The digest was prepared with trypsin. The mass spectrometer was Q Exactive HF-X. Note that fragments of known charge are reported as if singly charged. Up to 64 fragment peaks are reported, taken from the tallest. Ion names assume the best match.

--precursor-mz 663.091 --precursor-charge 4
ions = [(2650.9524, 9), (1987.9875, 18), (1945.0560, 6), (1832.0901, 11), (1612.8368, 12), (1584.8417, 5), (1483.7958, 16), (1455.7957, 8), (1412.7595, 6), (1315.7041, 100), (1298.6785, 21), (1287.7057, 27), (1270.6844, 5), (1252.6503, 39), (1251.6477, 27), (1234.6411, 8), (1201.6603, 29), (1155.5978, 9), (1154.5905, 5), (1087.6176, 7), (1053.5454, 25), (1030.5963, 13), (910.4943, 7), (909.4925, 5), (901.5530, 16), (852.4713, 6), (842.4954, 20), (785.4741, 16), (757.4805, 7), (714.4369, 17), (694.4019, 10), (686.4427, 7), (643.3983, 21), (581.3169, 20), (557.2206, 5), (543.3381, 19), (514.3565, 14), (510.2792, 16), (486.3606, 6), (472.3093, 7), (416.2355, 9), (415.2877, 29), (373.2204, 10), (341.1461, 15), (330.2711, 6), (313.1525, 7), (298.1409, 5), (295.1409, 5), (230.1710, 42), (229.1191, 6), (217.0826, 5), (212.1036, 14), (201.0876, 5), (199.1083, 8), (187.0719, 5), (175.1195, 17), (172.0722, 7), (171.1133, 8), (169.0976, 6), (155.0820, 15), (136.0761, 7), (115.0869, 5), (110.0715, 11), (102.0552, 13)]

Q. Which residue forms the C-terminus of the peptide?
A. The residue is arginine (R).

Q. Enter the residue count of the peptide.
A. A total of 26 residues.

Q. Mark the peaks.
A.
ion	m/z
y1	175.12
y3	373.22
y4	510.28
y5	581.32
y6	694.40
y8	852.47
y9	909.49
y11	1053.55
y12	1154.59
y13	1251.65
b2	415.29
b3	514.36
b4	643.40
b5	714.44
b6	785.47
b7	842.50
b12-17	1252.65
a3	486.36
a5	686.44
a6	757.48
int GPG	212.10
int PGGE	341.15
int PGGESE	557.22
imm(E)	102.06
imm(H)	110.07
intact tag	230.17

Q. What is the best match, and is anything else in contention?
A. GK[TMT6plex]VEAAGPGGESEPTGSGGTLAHTPR, high

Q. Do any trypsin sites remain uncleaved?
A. The enzyme failed to cut after K2, giving a count of 1.

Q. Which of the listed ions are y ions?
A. y1, y3, y4, y5, y6, y8, y9, y11, y12 and y13.